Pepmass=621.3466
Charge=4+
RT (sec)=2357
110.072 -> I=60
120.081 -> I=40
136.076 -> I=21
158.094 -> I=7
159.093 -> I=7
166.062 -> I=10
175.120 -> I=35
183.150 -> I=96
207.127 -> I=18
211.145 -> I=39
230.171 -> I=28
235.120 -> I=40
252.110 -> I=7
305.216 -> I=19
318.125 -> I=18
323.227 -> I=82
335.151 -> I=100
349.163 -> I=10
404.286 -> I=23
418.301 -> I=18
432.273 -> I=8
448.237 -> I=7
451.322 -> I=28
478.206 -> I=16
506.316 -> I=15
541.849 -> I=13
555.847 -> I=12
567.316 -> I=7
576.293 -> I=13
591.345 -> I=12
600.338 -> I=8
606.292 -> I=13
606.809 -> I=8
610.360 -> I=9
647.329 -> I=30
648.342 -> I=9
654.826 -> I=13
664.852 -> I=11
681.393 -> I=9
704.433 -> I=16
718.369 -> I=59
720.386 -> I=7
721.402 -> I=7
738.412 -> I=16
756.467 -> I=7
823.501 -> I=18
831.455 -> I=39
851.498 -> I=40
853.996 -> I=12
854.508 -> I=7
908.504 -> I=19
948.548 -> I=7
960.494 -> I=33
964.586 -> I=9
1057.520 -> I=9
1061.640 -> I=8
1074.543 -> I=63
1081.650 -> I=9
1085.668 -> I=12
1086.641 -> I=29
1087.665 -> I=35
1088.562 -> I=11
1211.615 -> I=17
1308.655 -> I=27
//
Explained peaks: y1+ +R = 175.120, y2+ +C(cam) = 335.151, y3+ +I = 448.237, y4+ +Q = 576.293, y5+ +A = 647.329, y6+ +A = 718.369, y7+ +I = 831.455, y8+ +E = 960.494, y9+ +N = 1074.543, y10+ +H = 1211.615, y11+ +P = 1308.655, y11++ = 654.826, b1+ +(tmtpro)-I = 418.301, b8+ = 1061.640, y1-NH3+ = 158.094, y2-NH3+ = 318.125, y9-NH3+ = 1057.520, int. PI-CO = 183.150, int. PH-CO = 207.127, int. PI = 211.145, int. PH = 235.120, int. HN = 252.110, int. PHN = 349.163, int. PHNE = 478.206, immonium H = 110.072, immonium F = 120.081, tag ion = 305.216
Call: (tmtpro)-IPIFSAAGLPHNEIAAQIC(cam)R
Chance of being right: 99%
Other possibilities: -
Modifications: a TMTpro tag on the N-terminus and carbamidomethylation on C19
Calculated monoisotopic mass: 2481.3487 Da
Error: +3.5 ppm
Matched intensity: 59%
Bonds covered: 13 of 19
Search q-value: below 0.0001
Measured neutral mass: 2481.357 Da

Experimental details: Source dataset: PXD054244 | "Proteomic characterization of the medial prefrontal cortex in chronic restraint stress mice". The sample was taken from Mus musculus. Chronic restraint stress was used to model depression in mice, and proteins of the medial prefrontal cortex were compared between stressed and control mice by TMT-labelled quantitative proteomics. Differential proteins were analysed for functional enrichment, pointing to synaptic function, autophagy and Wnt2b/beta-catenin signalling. Experimental condition: material: medial prefrontal cortex. Digestion enzyme: trypsin. The experiment used Orbitrap Fusion Lumos as its mass spectrometer.